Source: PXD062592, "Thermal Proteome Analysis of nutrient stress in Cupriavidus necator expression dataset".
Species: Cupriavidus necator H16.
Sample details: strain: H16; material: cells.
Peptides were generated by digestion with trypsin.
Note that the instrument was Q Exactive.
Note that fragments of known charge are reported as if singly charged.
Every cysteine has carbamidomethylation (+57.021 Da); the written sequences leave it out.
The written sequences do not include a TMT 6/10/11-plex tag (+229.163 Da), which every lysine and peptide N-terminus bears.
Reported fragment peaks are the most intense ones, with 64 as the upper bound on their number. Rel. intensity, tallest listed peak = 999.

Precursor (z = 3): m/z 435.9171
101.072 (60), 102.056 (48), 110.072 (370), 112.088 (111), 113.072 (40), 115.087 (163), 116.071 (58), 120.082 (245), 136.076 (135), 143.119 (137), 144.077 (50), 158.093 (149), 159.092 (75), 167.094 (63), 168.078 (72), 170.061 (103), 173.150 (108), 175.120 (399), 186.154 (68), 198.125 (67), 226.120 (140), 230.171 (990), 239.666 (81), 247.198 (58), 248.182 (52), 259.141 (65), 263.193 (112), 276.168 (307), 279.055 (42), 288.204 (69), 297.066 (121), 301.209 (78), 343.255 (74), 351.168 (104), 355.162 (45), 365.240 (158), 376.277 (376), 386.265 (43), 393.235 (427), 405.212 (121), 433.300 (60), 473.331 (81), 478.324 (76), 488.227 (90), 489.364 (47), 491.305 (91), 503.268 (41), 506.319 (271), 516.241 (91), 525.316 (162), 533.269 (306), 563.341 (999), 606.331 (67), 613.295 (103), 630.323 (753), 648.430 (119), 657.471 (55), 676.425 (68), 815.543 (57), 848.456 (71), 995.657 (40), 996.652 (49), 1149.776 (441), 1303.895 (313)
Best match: YIGIPQETR
Confidence: 99%
Other contenders: none close
Formula: C56[13C]4H97N14[15N]O17
Monoisotopic mass: 1304.7291 Da
Precursor error: +0.3 ppm
Bond coverage: 8 of 8
Source protein: NAD(P) transhydrogenase subunit alpha part 1 (pntAa3, Q0K718)
Location: 2-10
Neutral mass: 1304.729 Da
Peak assignments: 101.072 -> imm Q, 102.056 -> imm E, 112.088 -> imm R-NH3, 136.076 -> imm Y, 158.093 -> y1-NH3, 175.120 -> y1, 198.125 -> int PQ-CO, 226.120 -> int PQ, 230.171 -> cleaved tag, 259.141 -> y2-NH3, 276.168 -> y2, 355.162 -> int PQE, 365.240 -> a1, 393.235 -> b1, 405.212 -> y3, 478.324 -> a2, 506.319 -> b2, 516.241 -> y4-NH3, 533.269 -> y4, 563.341 -> b3, 613.295 -> y5-NH3, 630.323 -> y5, 648.430 -> a4, 676.425 -> b4